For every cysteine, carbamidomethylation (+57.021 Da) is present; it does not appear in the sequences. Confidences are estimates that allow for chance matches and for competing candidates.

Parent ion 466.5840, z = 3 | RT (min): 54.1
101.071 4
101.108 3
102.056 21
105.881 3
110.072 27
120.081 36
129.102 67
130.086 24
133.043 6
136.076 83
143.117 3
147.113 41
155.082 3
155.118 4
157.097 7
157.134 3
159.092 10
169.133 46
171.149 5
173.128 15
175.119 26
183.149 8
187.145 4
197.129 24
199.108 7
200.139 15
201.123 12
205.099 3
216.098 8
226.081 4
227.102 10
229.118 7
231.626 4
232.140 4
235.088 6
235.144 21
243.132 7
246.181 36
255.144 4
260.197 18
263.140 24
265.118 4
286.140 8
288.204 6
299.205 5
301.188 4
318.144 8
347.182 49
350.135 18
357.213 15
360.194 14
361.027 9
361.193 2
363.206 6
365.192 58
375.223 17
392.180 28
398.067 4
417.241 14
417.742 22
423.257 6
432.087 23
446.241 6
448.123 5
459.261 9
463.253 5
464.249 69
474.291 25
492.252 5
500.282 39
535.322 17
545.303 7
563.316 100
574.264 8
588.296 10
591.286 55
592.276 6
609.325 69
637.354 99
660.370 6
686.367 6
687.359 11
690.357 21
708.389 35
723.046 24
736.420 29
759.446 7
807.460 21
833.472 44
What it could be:
1. HVQPEVVGEYIK (99%)
Modifications: none; Calculated mass: 1396.7351 Da; Error: -3.5 ppm; Matched intensity: 37%; Bonds covered: 8 of 11; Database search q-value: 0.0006; Organism: Drosophila melanogaster; Observed mass: 1396.730 Da
Ions assigned:
136.076 Imm-Y
609.325 y5
129.102 y1-H2O
365.192 b3
591.286 b5
347.182 b3-H2O
147.113 y1
708.389 y6
110.072 Imm-H
130.086 y1-NH3
102.056 Imm-E
690.357 b6
807.460 y7
350.135 internal GEY
260.197 y2
286.140 internal VGE
574.264 b5-NH3
423.257 y3
101.071 Imm-Q
231.626 b4++
101.108 Imm-K
Likely also present: KATYVPVYVEVK (3+), giving b2 200.139, y2 246.181, b3 301.188, y3 375.223, b4 464.249, y4 474.291, b5 563.316, y5 637.354, b6 660.370, y6 736.420, y7 833.472

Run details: Biological source: Drosophila melanogaster. Sample details: strain: w1118; material: sperm from seminal vesicles; time: 7 days old; medium: cornmeal medium. Cleaved with trypsin. Acquisition instrument: Q Exactive.